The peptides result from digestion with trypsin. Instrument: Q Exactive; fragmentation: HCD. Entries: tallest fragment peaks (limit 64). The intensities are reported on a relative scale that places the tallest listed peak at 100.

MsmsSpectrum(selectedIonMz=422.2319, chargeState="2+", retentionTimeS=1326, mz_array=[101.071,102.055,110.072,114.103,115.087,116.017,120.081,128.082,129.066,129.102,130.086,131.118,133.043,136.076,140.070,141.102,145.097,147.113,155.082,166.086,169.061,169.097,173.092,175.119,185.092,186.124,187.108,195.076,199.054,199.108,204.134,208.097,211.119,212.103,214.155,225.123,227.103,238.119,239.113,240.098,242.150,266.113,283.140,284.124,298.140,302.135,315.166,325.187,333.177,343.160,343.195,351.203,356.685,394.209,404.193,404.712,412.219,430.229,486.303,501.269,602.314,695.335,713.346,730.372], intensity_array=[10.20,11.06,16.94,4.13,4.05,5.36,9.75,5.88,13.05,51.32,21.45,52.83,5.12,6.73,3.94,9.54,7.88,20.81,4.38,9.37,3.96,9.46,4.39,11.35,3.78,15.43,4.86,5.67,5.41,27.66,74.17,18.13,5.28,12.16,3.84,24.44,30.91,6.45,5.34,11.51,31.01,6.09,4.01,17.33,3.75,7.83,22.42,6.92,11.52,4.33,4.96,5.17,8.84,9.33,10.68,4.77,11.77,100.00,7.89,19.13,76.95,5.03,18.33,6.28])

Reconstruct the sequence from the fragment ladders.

Precursor neutral mass is 842.449 Da (m/z 422.2319, charge state 2+).

Starting from water plus a proton (19.018), the y series reads from the C-terminus:
y1 147.113: +128.095 = K
y2 204.134: +57.021 = G
y3 333.177: +129.043 = E
y4 430.229: +97.052 = P
y5 501.269: +71.040 = A
y6 602.314: +101.045 = T
y7 730.372: +128.058 = Q
Delta mass, final y ion to intact peptide (MH+): 113.08 = L/I

Starting from a proton (1.007), the b series reads from the N-terminus:
b2 242.150: +241.143 = a gap that fits L/I + Q (order open)
b3 343.195: +101.045 = T

Matched to LQTAPEGK, 842.450 Da calc. The masses do not tell L from I, so that choice is not read from the ladders.

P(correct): 99%
Explained peaks:
immonium Q 101.07
immonium E 102.06
y1-H2O 129.10
y1-NH3 130.09
internal AP-CO 141.10
internal TA-CO 145.10
y1 147.11
internal TA-H2O 155.08
internal AP 169.10
internal TA 173.09
y2-H2O 186.12
y2-NH3 187.11
internal PE-CO 199.11
y2 204.13
a2 214.16
b2-NH3 225.12
internal PE 227.10
b2 242.15
internal PEG-H2O 266.11
internal PEG 284.12
internal APE 298.14
y3-H2O 315.17
b3-H2O 325.19
y3 333.18
b3 343.20
y7-H2O++ 356.69
y4-H2O 412.22
y4 430.23
y5 501.27
y6 602.31
y7-NH3 713.35
y7 730.37